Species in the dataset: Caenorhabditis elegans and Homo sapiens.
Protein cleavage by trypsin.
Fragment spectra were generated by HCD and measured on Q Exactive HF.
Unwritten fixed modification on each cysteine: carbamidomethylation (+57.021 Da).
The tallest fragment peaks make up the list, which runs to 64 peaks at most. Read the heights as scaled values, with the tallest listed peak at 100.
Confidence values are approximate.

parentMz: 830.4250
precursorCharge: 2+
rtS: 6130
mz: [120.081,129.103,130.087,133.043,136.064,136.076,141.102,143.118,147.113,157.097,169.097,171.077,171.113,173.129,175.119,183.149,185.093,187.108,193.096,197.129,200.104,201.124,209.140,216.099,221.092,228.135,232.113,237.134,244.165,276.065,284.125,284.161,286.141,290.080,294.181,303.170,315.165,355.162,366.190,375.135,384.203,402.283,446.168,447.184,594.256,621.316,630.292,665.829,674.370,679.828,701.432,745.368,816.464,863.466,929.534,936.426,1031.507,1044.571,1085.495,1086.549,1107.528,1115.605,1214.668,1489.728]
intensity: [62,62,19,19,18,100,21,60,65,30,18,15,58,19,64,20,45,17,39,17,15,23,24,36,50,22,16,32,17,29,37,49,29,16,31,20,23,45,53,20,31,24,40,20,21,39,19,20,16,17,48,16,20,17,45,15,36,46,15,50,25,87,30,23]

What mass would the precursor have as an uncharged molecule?
The expression (m/z − 1.00728) × 2 evaluates to 1658.835 Da.

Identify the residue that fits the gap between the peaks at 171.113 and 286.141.
The distance between the peaks is 115.028, which fits the residue mass of aspartate (D), 115.027.

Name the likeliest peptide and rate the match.
AVDCVADLDLADRVK
Match probability: 99%

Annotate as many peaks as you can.
- y1-H2O+, 129.103
- y1-NH3+, 130.087
- imm. C(cam), 133.043
- a2+, 143.118
- y1+, 147.113
- b2+, 171.113
- b3+, 286.141
- internal-VDC, 375.135
- y3+, 402.283
- b4+, 446.168
- y6+, 701.432
- y13++, 745.368
- y7+, 816.464
- y8+, 929.534
- y9+, 1044.571
- y10+, 1115.605
- y11+, 1214.668
- y13+, 1489.728

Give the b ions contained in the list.
b2, b3 and b4.

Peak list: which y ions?
y1, y3, y6, y7, y8, y9, y10, y11 and y13.